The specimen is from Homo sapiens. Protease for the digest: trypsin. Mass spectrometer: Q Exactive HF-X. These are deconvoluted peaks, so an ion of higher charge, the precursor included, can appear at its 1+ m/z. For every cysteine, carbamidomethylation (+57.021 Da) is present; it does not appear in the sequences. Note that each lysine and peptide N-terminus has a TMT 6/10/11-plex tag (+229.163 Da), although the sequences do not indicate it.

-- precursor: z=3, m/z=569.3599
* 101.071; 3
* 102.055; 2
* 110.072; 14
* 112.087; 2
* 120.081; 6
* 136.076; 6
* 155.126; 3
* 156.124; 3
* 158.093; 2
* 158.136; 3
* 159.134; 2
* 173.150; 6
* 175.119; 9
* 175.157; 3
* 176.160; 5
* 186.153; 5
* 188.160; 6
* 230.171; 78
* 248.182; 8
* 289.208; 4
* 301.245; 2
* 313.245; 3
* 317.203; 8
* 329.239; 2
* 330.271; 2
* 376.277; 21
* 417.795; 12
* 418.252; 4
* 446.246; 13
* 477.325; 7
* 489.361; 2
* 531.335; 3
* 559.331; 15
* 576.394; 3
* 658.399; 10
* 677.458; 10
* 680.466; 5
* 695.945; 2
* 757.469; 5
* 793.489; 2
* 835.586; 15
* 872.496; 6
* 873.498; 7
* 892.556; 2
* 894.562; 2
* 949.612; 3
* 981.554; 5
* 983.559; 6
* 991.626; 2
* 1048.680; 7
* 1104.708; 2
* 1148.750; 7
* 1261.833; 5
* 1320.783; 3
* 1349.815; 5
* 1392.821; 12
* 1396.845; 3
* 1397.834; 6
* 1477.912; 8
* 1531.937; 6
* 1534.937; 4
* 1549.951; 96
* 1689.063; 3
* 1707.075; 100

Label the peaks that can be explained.
376.277 y1 +K
477.325 y2 +T
417.795 y3(2+) +K
949.612 y4 +D
1048.680 y5 +V
317.203 b1 +S
446.246 b2 +E
559.331 b3 +L
658.399 b4 +V
757.469 b5 +V
872.496 b6 +D
289.208 a1
418.252 a2
531.335 a3
102.055 imm E
230.171 whole tag

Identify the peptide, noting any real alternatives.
{"SELVVDKTK": "99%"}